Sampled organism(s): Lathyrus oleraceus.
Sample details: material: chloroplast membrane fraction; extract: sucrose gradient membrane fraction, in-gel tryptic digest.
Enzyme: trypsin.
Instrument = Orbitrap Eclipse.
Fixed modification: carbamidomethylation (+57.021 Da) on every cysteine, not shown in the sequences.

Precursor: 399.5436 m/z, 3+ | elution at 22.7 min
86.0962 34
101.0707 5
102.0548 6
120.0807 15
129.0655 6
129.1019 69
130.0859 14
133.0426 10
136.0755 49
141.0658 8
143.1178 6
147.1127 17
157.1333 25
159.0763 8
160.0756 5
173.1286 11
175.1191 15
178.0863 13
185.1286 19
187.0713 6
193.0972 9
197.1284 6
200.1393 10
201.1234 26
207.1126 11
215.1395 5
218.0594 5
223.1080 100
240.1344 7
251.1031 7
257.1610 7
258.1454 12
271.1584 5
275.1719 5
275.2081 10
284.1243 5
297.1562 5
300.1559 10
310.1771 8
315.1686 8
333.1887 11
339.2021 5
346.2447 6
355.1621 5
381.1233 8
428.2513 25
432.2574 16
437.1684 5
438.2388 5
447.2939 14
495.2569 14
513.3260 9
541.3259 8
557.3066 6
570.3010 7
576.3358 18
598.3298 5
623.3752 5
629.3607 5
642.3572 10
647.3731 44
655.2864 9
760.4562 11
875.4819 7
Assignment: SYADIAETAKK
Certainty: 0.99
Mods: none; Error: +0.4 ppm; Explained intensity: 57%; Bond coverage: 9 of 10; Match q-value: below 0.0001; Organism: Pisum sativum; Neutral mass: 1195.609 Da
Matched peaks: 86.10 (immonium L/I); 102.05 (immonium E); 129.10 (y(1)-H2O); 130.09 (y(1)-NH3); 136.08 (immonium Y); 147.11 (y(1)); 157.13 (int IA-CO); 159.08 (int AD-CO); 185.13 (int IA); 187.07 (int AD); 200.14 (int AK); 223.11 (a(2)); 251.10 (b(2)); 275.21 (y(2)); 300.16 (int ADI); 346.24 (y(3)); 437.17 (b(4)); 447.29 (y(4)); 576.34 (y(5)); 629.36 (y(6)-H2O); 647.37 (y(6)); 760.46 (y(7)); 875.48 (y(8))